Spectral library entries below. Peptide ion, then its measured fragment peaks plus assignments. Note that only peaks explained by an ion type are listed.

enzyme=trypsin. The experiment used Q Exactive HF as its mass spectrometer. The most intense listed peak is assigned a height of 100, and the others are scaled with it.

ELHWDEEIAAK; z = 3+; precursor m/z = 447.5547
102.055 (100) = a(1)
110.072 (63) = imm H
129.102 (76) = y(1)-H2O
130.086 (55) = y(1)-NH3
147.113 (96) = y(1)
157.133 (4) = internal IA-CO
159.092 (5) = imm W
185.129 (11) = internal IA
200.140 (7) = y(2)-H2O
215.138 (5) = a(2)
218.150 (58) = y(2)
251.150 (4) = internal LH
289.187 (68) = y(3)
324.145 (6) = internal HW
362.182 (41) = b(3)-H2O
380.193 (6) = b(3)
402.270 (32) = y(4)
513.300 (5) = y(5)-H2O
531.309 (5) = y(5)
548.262 (13) = b(4)-H2O
663.289 (33) = b(5)-H2O
792.330 (20) = b(6)-H2O
921.365 (4) = b(7)-H2O
ID confidence: 99%

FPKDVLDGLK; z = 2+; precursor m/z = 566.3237
84.081 (69) = imm K-NH3
86.097 (43) = imm L/I
120.081 (64) = imm F
129.102 (100) = y(1)-H2O
130.086 (27) = y(1)-NH3
147.113 (48) = y(1)
217.133 (24) = a(2)
226.154 (19) = internal PK
244.129 (3) = internal KD
245.127 (12) = b(2)
260.198 (3) = y(2)
317.219 (25) = y(3)
341.183 (6) = internal PKD
432.243 (3) = y(4)
545.319 (7) = y(5)
644.391 (8) = y(6)
668.354 (3) = internal PKDVLD
759.421 (30) = y(7)
872.448 (3) = b(8)
887.518 (19) = y(8)
984.560 (7) = y(9)
ID confidence: 99%